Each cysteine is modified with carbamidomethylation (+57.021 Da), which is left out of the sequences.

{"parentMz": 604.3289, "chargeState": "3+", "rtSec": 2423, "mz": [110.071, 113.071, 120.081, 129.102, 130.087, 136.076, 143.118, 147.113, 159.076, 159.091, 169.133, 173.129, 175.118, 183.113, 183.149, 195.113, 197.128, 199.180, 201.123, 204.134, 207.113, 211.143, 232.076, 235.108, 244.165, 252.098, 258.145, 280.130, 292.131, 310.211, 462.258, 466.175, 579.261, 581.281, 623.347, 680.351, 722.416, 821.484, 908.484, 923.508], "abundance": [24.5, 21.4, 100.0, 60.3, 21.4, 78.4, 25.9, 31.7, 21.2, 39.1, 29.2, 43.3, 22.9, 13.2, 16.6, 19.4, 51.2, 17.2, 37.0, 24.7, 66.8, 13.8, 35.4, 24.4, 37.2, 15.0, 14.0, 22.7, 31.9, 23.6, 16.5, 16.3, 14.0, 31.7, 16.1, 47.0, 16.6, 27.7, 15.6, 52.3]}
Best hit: unassigned
Neutral mass: 1809.965 Da

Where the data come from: The biological material was derived from Equus caballus. The sample was digested using trypsin. Instrument: Q Exactive HF; fragmentation: HCD.